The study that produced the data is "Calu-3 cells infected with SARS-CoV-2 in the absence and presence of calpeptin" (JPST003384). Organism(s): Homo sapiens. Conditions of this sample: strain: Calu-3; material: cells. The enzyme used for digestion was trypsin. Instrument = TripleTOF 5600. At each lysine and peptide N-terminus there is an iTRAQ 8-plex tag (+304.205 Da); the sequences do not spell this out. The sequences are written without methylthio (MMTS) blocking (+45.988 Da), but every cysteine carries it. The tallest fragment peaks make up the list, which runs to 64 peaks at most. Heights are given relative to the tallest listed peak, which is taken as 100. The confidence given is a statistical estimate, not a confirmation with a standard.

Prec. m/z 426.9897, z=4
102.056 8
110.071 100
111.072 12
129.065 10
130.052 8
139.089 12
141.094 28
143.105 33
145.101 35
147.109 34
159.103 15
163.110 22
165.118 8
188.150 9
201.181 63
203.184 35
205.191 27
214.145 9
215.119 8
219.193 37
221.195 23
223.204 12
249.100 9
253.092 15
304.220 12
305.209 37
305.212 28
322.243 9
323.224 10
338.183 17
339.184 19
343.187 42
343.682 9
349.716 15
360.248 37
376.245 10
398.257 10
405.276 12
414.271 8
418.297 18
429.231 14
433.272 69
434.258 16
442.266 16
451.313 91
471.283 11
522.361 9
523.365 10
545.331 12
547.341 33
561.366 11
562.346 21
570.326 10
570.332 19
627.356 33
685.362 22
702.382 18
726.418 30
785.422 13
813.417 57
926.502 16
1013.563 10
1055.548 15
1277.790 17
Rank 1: QHDQLEAQK
Certainty: 99%
Modified residues: only the fixed ones | Elemental formula: C59[13C]14H121N21[15N]2O23 | Theoretical neutral mass: 1703.9416 Da | Precursor error: -7.0 ppm | Matched intensity: 36% | Backbone bonds with an ion: 7 of 8
Assigned peaks: 451.313 y1+ | 433.272 b1+ | 570.332 b2+ | 685.362 b3+ | 343.187 b3++ | 813.417 b4+ | 926.502 b5+ | 1055.548 b6+ | 561.366 y2-H2O+ | 562.346 y2-NH3+ | 405.276 a1+ | 785.422 a4+ | 102.056 immonium E | 110.071 immonium H | 305.212 intact tag